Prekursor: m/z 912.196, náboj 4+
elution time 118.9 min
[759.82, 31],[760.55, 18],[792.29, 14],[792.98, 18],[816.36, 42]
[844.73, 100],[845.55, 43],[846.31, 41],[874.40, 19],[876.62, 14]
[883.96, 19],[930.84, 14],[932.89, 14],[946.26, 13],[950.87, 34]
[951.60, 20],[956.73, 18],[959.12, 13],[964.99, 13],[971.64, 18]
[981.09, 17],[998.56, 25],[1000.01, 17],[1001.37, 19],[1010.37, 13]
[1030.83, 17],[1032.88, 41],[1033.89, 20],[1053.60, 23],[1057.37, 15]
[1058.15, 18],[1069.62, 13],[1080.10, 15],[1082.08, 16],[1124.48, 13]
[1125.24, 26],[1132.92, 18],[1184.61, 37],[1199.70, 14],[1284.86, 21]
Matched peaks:
759.82,y13^2
816.36,y14^2 +L
950.87,y17^2 +LVG
1032.88,y18^2 +Y
1132.92,y20^2 +EA
Proposed peptide: FQSSAVM[+15.9949]ALQEACEAYLVGLFEDTN[+0.9840]LCAIHAKR 65%

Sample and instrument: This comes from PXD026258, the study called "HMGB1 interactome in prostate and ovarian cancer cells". This one is from Homo sapiens. The sample: material: cancer cells. Digestion enzyme: trypsin. Peptides were fragmented with CID and the spectra were recorded on LTQ Orbitrap Velos. Low-resolution MS/MS; allow 0.5 m/z on fragment masses.